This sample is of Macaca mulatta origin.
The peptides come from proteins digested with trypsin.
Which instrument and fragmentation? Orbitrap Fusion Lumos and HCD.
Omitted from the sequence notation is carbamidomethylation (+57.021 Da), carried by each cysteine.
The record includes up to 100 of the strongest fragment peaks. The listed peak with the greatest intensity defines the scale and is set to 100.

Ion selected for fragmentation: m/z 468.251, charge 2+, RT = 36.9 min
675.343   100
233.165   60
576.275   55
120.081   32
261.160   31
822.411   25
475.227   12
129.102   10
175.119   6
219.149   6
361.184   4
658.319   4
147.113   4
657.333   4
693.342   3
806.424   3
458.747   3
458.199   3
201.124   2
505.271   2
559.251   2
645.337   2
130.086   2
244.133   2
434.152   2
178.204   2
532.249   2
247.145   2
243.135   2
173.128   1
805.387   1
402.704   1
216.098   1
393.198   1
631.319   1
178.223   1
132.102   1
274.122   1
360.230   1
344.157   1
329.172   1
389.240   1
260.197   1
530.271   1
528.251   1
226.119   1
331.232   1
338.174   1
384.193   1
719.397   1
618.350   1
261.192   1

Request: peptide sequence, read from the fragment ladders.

In neutral form, the 2+ precursor at m/z 468.251 has a mass of 934.487 Da.

The y series goes from the C-terminus, and its starting value is water plus a proton (19.018):
y1 175.119: +156.101 = R
y(n) 361.184: +186.065 = a gap that may be W, or A + D, or E + G (this step gives no order)
y(n) 475.227: +114.043 = N
y(n) 576.275: +101.048 = T
y(n) 675.343: +99.068 = V
y(n) 822.411: +147.068 = F
From the last y ion to the whole peptide (MH+): 113.08 = L/I

b ions, from the N-terminus, starting at a proton (1.007):
b2 261.160: +260.153 = a gap that may be F + L/I (this step gives no order)
b3 360.230: +99.070 = V

Reading, N- to C-terminus: LFVTN[186.065]R (unresolved stretches are given as masses). Mass does not tell L from I, so L stands for either.

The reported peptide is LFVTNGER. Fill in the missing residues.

GE accounts for the 186.065 gap (calc. 186.064).
The whole peptide comes to 934.487 Da, against 934.487 measured.

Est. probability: 99%
Peak labels:
y6 675.343
a2 233.165
y5 576.275
imm. F 120.081
b2 261.160
y7 822.411
y4 475.227
y1 175.119
internal-FV-CO 219.149
y3 361.184
y6-NH3 658.319
y6-H2O 657.333
y4-NH3 458.199
internal-VT 201.124
y5-NH3 559.251
internal-FV 247.145
internal-VT-CO 173.128
y7-NH3 805.387
y7-H2O++ 402.704
internal-TN 216.098
b3 360.230
y3-NH3 344.157
y6-H2O++ 329.172
y6++ 338.174